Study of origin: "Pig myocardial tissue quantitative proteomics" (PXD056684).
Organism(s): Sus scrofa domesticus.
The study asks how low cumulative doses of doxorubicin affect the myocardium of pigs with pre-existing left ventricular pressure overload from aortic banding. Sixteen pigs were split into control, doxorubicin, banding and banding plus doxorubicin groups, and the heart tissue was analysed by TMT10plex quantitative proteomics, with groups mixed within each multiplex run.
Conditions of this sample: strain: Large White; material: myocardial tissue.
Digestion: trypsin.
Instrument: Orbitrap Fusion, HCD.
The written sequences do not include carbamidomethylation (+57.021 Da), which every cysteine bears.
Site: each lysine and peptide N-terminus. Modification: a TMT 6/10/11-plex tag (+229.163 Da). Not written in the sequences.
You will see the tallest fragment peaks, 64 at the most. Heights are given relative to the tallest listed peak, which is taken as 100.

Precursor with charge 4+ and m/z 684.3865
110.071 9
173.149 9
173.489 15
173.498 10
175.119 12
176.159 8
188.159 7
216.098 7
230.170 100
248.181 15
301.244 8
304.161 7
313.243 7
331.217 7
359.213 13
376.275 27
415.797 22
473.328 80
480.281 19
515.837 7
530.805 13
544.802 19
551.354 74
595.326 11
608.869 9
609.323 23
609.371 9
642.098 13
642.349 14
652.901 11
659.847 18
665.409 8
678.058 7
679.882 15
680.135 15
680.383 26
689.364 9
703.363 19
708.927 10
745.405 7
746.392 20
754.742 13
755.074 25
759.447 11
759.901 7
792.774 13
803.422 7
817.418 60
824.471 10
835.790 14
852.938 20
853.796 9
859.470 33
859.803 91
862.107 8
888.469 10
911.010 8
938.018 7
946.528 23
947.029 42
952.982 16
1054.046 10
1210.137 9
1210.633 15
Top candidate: ENKEEETSIDAAEKPK, probability 99%
PTMs: only the fixed ones | Chemical formula: C107[13C]16H204N24[15N]4O40 | Calculated monoisotopic mass: 2733.5208 Da | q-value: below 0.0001 | Neutral mass: 2733.517 Da | Order taken from the database: N2-E4, A12-E13
Peak annotations: 376.275 [y(1)] | 473.328 [y(2)] | 415.797 [y(3)++] | 515.837 [y(5)++] | 551.354 [y(6)++] | 608.869 [y(7)++] | 665.409 [y(8)++] | 708.927 [y(9)++] | 759.447 [y(10)++] | 792.774 [y(15)+++] | 359.213 [b(1)] | 480.281 [b(4)++] | 544.802 [b(5)++] | 609.323 [b(6)++] | 659.847 [b(7)++] | 703.363 [b(8)++] | 759.901 [b(9)++] | 817.418 [b(10)++] | 852.938 [b(11)++] | 952.982 [b(13)++] | 754.742 [b(14)+++] | 331.217 [a(1)] | 679.882 [parent-H2O++++] | 680.135 [parent-NH3++++] | 230.170 [cleaved tag] | 609.371 [y(7)++ isotope] | 680.383 [parent-NH3++++ isotope] | 755.074 [b(14)+++ isotope]